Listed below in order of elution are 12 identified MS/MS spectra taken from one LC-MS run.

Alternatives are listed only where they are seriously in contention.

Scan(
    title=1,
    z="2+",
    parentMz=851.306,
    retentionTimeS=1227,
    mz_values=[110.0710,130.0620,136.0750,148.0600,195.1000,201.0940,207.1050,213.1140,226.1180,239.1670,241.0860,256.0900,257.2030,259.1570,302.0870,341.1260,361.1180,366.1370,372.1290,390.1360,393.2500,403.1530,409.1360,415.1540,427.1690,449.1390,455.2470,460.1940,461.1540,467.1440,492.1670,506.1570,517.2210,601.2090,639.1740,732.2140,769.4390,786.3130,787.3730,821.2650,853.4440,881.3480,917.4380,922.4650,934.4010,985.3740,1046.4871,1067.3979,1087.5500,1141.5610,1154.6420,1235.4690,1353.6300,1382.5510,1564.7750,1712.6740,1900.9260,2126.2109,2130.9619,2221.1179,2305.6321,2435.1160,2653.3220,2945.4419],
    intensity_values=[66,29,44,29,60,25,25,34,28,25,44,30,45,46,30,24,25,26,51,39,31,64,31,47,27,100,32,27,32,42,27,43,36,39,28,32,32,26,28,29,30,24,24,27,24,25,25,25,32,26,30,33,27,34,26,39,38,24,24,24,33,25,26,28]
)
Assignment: EEMMNDAIDDAM[+15.9949]GDE
Estimated confidence: probable
Backbone bonds with an ion: 7 of 14
From protein: Charged multivesicular body protein 2a (CHMP2A, O43633)
Stretches of unproven order: E1-M3, M4-N5, D6-A7, D9-A11, G13-D14
Labelled peaks: 148.0600 y1 | 241.0860 b2-H2O | 302.0870 y3-H2O | 361.1180 int(MND) | 372.1290 b3-H2O | 390.1360 b3 | 403.1530 y4-CH4SO | 449.1390 y4-H2O | 467.1440 y4 | 492.1670 int(MMND) | 732.2140 b6-H2O | 821.2650 b7 | 881.3480 y8 | 934.4010 b8 | 1067.3979 y10 | 1235.4690 b11 | 1382.5510 b12

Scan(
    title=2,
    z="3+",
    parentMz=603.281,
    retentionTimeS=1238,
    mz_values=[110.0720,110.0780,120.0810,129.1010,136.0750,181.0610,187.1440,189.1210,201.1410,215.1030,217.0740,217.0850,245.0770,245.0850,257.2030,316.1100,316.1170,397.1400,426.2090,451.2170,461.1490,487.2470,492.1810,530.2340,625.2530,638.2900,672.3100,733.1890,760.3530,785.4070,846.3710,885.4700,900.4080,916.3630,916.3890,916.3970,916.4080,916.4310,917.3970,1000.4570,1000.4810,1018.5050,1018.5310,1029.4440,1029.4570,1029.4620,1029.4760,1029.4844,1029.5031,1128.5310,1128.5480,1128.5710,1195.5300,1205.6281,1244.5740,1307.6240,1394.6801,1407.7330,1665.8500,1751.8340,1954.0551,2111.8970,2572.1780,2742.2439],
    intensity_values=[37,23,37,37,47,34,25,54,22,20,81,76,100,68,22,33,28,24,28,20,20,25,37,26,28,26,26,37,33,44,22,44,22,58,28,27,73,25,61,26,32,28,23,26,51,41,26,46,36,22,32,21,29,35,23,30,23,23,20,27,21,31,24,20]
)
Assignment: DEAATHYGAIVDQM[+15.9949]TLG
Estimated confidence: probable
Backbone bonds with an ion: 7 of 16
From protein: Lysosomal alpha-mannosidase (MAN2B1, O00754)
Stretches of unproven order: D1-E2, A4-H6, Y7-A9, D12-T15, L16-G17
Labelled peaks: 110.0720 H immonium | 136.0750 Y immonium | 189.1210 y2 | 217.0850 a2 | 245.0770 b2 | 316.1170 b3 | 492.1810 int(DQM[+15.9949]T) | 625.2530 b6 | 916.3890 b9 | 1029.4620 b10 | 1128.5310 b11

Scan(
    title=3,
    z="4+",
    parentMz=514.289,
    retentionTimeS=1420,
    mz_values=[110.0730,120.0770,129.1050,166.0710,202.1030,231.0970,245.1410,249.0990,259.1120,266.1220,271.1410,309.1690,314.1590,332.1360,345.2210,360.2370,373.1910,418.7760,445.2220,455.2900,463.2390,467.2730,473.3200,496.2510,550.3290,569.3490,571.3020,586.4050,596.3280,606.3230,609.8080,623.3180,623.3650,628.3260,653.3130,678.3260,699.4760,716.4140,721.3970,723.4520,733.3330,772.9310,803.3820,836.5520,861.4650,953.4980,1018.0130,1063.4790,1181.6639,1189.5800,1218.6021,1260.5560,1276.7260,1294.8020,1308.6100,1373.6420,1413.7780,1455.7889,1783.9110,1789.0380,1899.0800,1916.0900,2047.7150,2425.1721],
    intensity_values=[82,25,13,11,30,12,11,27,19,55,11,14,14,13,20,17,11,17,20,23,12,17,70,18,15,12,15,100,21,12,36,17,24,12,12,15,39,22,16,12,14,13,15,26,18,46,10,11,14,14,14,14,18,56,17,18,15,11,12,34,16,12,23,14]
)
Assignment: HQPFLHETLDHLIKGRL
Estimated confidence: secure
Backbone bonds with an ion: 9 of 16
From protein: Vacuolar protein sorting-associated protein 45 (VPS45, Q9NRW7)
Stretches of unproven order: H1-Q2, P3-F4, H6-E7, T8-D10, G15-L17
Labelled peaks: 110.0730 H immonium | 231.0970 int(ET) | 249.0990 b2-NH3 | 266.1220 b2 | 345.2210 y3 | 373.1910 int(QPF) | 418.7760 y7²⁺ | 445.2220 b7²⁺ | 467.2730 y8-H2O²⁺ | 473.3200 y4 | 586.4050 y5 | 606.3230 b5-NH3 | 609.8080 b10²⁺ | 623.3180 b5 | 678.3260 b11²⁺ | 699.4760 y6 | 716.4140 y12²⁺ | 772.9310 y13²⁺ | 836.5520 y7 | 953.4980 b16-NH3²⁺ | 1218.6021 b10 | 1276.7260 y11-H2O | 1413.7780 y12-H2O | 1789.0380 y15 | 1899.0800 y16-H2O

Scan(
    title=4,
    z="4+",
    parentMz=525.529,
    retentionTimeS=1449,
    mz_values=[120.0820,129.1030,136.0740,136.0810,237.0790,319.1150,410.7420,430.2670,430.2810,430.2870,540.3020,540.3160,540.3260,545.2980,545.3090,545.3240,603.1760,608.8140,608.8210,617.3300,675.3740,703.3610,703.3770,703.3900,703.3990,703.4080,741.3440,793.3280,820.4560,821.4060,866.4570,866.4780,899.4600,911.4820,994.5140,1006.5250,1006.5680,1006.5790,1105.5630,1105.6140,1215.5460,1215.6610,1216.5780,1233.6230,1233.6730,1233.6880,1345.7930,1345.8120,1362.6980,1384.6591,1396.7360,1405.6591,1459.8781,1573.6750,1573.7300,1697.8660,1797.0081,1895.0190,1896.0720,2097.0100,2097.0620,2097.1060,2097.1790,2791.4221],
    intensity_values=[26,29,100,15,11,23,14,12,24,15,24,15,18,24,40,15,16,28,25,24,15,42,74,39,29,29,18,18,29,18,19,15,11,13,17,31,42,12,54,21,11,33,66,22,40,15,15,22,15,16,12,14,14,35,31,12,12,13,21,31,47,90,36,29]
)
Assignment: KPSINYYQVADFKDALAR
Estimated confidence: probable
Backbone bonds with an ion: 8 of 17
From protein: Ribonuclease T2 (RNASET2, O00584)
Stretches of unproven order: K1-N5, A10-D11, F12-K13, A15-R18
Labelled peaks: 120.0820 F immonium | 136.0740 Y immonium | 410.7420 y7²⁺ | 430.2810 y4 | 540.3160 b5 | 545.3090 y5 | 608.8210 y11-NH3²⁺ | 617.3300 y11²⁺ | 703.3770 b6 | 820.4560 y7 | 866.4570 b7 | 994.5140 b8 | 1006.5250 y9 | 1105.6140 y10 | 1215.6610 y11-H2O | 1233.6730 y11 | 1396.7360 y12

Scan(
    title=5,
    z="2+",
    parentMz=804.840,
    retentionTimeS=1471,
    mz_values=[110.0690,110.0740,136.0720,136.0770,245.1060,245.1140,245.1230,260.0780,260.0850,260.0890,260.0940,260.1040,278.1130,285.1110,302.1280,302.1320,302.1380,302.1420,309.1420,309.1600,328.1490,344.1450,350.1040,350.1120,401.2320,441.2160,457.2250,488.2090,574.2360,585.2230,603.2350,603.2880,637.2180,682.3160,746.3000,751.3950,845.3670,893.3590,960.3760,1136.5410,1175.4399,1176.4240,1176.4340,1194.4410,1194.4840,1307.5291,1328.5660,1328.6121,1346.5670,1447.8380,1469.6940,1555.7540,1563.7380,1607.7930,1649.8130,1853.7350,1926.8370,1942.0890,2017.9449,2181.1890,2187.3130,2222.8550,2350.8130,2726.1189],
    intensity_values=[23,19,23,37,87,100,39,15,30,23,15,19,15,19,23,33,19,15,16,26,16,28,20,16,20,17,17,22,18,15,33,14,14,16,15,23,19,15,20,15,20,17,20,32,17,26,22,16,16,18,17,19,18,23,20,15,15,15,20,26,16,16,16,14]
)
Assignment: SGDLDDLEDSM[+15.9949]IGPE
Estimated confidence: secure
Backbone bonds with an ion: 9 of 14
From protein: Syndecan-4 (SDC4, P31431)
Stretches of unproven order: S1-D3, L4-D5, S10-M11, P14-E15
Labelled peaks: 245.1140 y2 | 260.0890 b3 | 302.1320 y3 | 344.1450 int(DLD) | 350.1040 int(DSM[+15.9949]) | 457.2250 int(LDDL) | 488.2090 b5 | 585.2230 b6-H2O | 603.2350 b6 | 746.3000 y7-H2O | 845.3670 b8 | 893.3590 y8 | 960.3760 b9 | 1176.4340 b11-H2O | 1194.4410 b11 | 1307.5291 b12 | 1346.5670 b13-H2O

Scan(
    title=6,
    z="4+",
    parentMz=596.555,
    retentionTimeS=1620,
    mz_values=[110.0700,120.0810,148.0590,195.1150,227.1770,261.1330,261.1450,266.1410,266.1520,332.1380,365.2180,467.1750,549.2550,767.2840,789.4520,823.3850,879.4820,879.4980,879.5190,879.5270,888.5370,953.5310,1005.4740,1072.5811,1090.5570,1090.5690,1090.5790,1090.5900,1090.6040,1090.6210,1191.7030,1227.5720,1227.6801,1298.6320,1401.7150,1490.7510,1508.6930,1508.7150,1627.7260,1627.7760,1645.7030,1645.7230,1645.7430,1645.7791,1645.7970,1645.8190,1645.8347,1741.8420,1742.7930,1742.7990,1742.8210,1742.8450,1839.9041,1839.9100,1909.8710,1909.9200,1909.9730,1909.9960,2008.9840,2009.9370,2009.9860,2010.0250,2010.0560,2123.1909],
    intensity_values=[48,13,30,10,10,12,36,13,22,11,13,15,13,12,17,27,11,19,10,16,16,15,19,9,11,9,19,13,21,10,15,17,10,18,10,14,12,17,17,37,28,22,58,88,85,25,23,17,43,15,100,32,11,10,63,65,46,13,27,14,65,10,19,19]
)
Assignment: HPDRIIFPNHACEDPPAVLLE
Estimated confidence: secure
Backbone bonds with an ion: 11 of 20
From protein: Low-density lipoprotein receptor-related protein 10 (LRP10, Q7Z4F1)
Stretches of unproven order: H1-F7, P8-N9, E13-D14, A17-V18
Labelled peaks: 110.0700 H immonium | 120.0810 F immonium | 148.0590 y1 | 261.1450 y2 | 266.1520 int(PPA) | 332.1380 b3-H2O | 365.2180 int(PPAV) | 549.2550 b14³⁺ | 823.3850 b14²⁺ | 879.4820 b7 | 1005.4740 b18²⁺ | 1072.5811 b9-H2O | 1090.5790 b9 | 1227.6801 b10 | 1298.6320 b11 | 1401.7150 b12 | 1627.7260 b14-H2O | 1645.7430 b14 | 1742.7990 b15 | 1839.9041 b16 | 2009.9860 b18

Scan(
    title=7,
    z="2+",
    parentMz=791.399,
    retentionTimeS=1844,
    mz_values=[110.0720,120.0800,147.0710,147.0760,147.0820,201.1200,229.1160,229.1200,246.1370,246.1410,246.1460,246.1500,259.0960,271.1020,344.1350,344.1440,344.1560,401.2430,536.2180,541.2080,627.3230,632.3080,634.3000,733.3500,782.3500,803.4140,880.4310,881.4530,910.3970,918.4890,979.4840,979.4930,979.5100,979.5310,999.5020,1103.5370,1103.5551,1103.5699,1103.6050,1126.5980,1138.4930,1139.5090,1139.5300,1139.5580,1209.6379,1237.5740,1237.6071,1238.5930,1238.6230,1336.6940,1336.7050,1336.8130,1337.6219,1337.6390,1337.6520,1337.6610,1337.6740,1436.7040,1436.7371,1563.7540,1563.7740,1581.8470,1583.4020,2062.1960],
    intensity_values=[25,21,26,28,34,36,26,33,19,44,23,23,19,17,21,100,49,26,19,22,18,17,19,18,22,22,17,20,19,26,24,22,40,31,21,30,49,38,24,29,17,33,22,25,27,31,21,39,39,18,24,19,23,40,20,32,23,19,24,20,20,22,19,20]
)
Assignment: VEDIFTSCKDVVVQ
Estimated confidence: probable
Backbone bonds with an ion: 6 of 13
From protein: 26S proteasome non-ATPase regulatory subunit 2 (PSMD2, Q13200)
Stretches of unproven order: V1-E2, I4-D10
Labelled peaks: 120.0800 F immonium | 147.0760 y1 | 201.1200 a2 | 229.1200 b2 | 246.1460 y2 | 344.1440 b3 | 733.3500 y13-NH3²⁺ | 1138.4930 b10 | 1237.5740 b11 | 1238.5930 b11 iso1 | 1238.6230 y11 | 1336.6940 b12

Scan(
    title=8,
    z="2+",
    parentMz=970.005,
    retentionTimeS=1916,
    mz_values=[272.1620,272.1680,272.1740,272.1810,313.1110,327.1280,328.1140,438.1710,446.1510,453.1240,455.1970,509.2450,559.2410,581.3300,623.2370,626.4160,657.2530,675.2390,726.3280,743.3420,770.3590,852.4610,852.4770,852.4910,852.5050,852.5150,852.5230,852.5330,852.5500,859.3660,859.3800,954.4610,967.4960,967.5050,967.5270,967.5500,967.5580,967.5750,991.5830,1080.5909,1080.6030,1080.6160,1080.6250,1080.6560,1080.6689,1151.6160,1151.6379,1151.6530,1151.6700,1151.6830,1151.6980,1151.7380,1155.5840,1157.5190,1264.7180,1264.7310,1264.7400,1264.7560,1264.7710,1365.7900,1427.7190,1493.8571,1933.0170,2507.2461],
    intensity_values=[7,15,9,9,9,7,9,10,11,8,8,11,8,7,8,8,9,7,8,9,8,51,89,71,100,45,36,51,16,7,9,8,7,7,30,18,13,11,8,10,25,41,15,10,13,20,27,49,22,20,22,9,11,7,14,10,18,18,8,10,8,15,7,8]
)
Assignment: DSQDQTLALDPELAGIPR
Estimated confidence: probable
Backbone bonds with an ion: 9 of 17
From protein: Semaphorin-4A (SEMA4A, Q9H3S1)
Stretches of unproven order: D1-D4, P11-E12, L13-I16, P17-R18
Labelled peaks: 272.1740 y2 | 313.1110 b3-H2O | 446.1510 b4 | 581.3300 int(PELAGI) | 626.4160 y6 | 657.2530 b6-H2O | 675.2390 b6 | 770.3590 b7-H2O | 852.4910 y8 | 859.3800 b8 | 954.4610 b9-H2O | 967.5270 y9 | 1080.6030 y10 | 1151.6379 y11 | 1264.7310 y12 | 1365.7900 y13 | 1493.8571 y14

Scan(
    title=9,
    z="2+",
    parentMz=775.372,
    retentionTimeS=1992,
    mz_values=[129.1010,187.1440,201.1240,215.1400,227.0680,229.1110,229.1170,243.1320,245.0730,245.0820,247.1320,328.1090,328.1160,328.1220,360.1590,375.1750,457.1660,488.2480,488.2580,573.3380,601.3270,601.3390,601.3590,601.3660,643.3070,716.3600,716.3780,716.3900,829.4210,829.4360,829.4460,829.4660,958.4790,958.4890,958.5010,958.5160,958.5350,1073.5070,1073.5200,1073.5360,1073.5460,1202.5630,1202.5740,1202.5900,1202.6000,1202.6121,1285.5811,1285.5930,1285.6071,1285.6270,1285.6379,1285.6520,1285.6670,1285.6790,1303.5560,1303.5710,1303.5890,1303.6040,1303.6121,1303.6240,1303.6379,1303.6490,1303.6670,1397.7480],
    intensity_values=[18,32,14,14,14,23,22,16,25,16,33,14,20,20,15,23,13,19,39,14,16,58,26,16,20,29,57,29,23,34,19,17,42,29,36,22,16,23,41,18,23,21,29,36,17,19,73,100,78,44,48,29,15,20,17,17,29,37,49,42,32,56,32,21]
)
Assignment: KMDLIDLEDETID
Estimated confidence: secure
Backbone bonds with an ion: 9 of 12
From protein: Transitional endoplasmic reticulum ATPase (VCP, P55072)
Stretches of unproven order: K1-D3, I12-D13
Labelled peaks: 229.1170 y2-H2O | 247.1320 y2 | 360.1590 int(MDL) | 375.1750 b3 | 488.2580 b4 | 573.3380 a5 | 601.3390 b5 | 643.3070 b11-H2O²⁺ | 716.3600 b6 | 829.4460 b7 | 958.4890 b8 | 1073.5200 b9 | 1202.5630 b10 | 1285.5930 b11-H2O | 1303.6121 b11

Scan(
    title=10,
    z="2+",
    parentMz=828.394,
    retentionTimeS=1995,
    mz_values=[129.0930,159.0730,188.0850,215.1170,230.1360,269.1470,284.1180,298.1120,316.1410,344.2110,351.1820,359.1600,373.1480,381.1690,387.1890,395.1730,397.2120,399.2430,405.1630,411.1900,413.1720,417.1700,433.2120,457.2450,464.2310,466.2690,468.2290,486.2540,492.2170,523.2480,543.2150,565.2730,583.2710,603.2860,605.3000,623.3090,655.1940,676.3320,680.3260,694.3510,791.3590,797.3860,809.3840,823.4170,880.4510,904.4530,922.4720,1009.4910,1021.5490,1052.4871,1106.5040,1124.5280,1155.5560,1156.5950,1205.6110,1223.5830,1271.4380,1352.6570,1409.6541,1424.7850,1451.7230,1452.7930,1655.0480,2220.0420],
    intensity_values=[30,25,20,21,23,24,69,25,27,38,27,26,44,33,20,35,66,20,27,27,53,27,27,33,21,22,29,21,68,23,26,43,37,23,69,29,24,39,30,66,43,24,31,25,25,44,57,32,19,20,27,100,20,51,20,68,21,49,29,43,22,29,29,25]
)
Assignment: EPPGELADISDVEGEV
Estimated confidence: secure
Backbone bonds with an ion: 10 of 15
From protein: UV excision repair protein RAD23 homolog A (RAD23A, P54725)
Stretches of unproven order: E1-G4, E5-L6, E15-V16
Labelled peaks: 381.1690 b4 | 387.1890 int(ADIS) | 397.2120 int(PGEL) | 433.2120 y4 | 492.2170 b5-H2O | 583.2710 int(PGELAD) | 605.3000 b6-H2O | 623.3090 b6 | 676.3320 b7-H2O | 694.3510 b7 | 791.3590 b8-H2O | 809.3840 b8 | 904.4530 b9-H2O | 922.4720 b9 | 1009.4910 b10 | 1106.5040 b11-H2O | 1124.5280 b11 | 1205.6110 b12-H2O | 1223.5830 b12 | 1352.6570 b13 | 1409.6541 b14

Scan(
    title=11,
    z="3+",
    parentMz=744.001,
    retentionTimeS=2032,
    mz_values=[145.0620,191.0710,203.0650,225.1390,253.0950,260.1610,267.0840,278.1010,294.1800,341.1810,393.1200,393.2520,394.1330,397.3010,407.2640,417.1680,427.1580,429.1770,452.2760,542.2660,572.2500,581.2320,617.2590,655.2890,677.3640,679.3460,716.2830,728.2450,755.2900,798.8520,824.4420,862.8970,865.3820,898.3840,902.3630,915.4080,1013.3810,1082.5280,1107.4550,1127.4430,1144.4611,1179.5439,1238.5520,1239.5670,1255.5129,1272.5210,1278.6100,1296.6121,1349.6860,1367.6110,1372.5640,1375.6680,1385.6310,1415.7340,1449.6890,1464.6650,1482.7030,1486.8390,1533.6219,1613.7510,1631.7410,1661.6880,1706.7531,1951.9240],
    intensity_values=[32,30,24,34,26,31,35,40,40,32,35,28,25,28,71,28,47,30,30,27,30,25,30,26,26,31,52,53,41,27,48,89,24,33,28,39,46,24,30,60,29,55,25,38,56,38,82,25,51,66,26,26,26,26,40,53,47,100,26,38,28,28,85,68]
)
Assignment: EPIIQNFCHDVADNQIDSGD
Estimated confidence: probable
Backbone bonds with an ion: 9 of 19
From protein: Golgi apparatus protein 1 (GLG1, Q92896)
Stretches of unproven order: E1-H9, D10-V11, G19-D20
Labelled peaks: 191.0710 y2 | 278.1010 y3 | 393.1200 y4 | 429.1770 int(ADNQ) | 617.2590 y6-NH3 | 677.3640 b6-H2O | 798.8520 b14²⁺ | 824.4420 b7-H2O | 862.8970 b15²⁺ | 1082.5280 b9 | 1179.5439 b10-H2O | 1278.6100 b11-H2O | 1296.6121 b11 | 1349.6860 b12-H2O | 1367.6110 b12 | 1464.6650 b13-H2O | 1482.7030 b13 | 1706.7531 b15-H2O

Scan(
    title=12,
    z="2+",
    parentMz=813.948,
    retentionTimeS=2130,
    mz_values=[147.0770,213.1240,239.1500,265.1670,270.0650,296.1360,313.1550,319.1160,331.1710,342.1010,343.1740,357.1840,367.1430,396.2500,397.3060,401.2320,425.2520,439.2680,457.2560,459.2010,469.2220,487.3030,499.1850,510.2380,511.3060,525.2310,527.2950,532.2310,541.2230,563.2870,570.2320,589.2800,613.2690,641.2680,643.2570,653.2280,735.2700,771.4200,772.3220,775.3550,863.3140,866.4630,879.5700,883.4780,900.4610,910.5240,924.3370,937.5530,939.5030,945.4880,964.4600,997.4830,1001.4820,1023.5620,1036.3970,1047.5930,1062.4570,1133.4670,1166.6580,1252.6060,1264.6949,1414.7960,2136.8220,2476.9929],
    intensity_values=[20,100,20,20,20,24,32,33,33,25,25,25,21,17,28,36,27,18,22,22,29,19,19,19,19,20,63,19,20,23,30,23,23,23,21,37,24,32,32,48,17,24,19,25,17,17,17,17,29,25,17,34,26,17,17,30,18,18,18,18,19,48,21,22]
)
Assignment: DIQLGIKDPSVFTPP
Estimated confidence: probable
Backbone bonds with an ion: 5 of 14
From protein: Mammalian ependymin-related protein 1 (EPDR1, Q9UM22)
Stretches of unproven order: D1-Q3, L4-G5, I6-D8, P9-V11, F12-T13
Labelled peaks: 213.1240 y2 | 357.1840 b3 | 510.2380 b5-NH3 | 527.2950 b5 | 866.4630 b8-NH3 | 883.4780 b8 | 1166.6580 b11 | 1414.7960 b13

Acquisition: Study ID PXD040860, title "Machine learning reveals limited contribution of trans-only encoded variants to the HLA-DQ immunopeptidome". Sample origin: Homo sapiens. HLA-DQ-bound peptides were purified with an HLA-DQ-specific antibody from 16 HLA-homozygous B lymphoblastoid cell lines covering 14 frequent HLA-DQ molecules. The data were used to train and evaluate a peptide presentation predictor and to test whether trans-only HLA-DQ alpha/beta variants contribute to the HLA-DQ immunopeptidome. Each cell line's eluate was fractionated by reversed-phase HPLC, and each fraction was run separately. The sample: run type: fraction series; strain: IHW09063; material: HLA-homozygous B lymphoblastoid cells; medium: RPMI with 15% fetal bovine serum and sodium pyruvate; extract: HLA-DQ-bound peptides (SPVL3 antibody affinity eluate); fraction: RP-HPLC fraction 23. Enzyme: none (no digestion step). Mass spectrometer: TripleTOF 5600.